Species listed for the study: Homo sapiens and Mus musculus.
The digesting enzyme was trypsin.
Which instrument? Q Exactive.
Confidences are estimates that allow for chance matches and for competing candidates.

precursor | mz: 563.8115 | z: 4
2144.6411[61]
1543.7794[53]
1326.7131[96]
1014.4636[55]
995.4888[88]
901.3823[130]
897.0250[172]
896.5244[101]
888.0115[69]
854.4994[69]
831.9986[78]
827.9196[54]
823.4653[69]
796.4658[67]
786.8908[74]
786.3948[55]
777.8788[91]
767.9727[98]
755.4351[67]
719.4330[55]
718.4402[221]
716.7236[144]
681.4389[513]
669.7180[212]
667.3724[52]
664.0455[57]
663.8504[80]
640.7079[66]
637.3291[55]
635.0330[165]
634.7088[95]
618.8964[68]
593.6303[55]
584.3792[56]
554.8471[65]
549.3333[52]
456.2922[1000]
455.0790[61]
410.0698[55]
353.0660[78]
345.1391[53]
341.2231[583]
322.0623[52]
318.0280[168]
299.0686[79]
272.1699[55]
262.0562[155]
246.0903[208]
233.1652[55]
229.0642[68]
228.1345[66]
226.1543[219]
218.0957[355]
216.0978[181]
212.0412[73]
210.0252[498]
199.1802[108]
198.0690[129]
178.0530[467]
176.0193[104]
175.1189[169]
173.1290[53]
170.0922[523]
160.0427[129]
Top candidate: NMSQEQVAQKLAKDPKPAIR
Match confidence: high, 99%
Other possibilities: nothing close
Molecular formula: C96H166N30O30S; Theoretical neutral mass: 2251.2107 Da; Share of listed intensity explained: 52%; Backbone bonds with an ion: 12 of 19; From protein: Nondiscriminating glutamyl-tRNA synthetase EARS2, mitochondrial (EARS2, Q5JPH6); Protein positions: 169-188; Organism: Homo sapiens; Residues the ladder does not order: N1-M2, A8-Q9, L11-K13, P15-K16, P17-I19
Annotated peaks: [(175.1189, "y1"), (216.0978, "int SQ"), (218.0957, "a2"), (226.1543, "int PK"), (228.1345, "int QV"), (229.0642, "b2-NH3"), (246.0903, "b2"), (341.2231, "y6^2"), (345.1391, "int SQE"), (456.2922, "y4"), (554.8471, "y10^2"), (618.8964, "y11^2"), (640.7079, "y17^3"), (669.7180, "y18^3"), (681.4389, "y6"), (718.4402, "y13^2"), (767.9727, "y14^2"), (777.8788, "b14-NH3^2"), (786.3948, "b14^2"), (786.8908, "b14^2+i"), (796.4658, "y7"), (831.9986, "y15^2"), (888.0115, "y16-NH3^2"), (896.5244, "y16^2"), (897.0250, "y16^2+i")]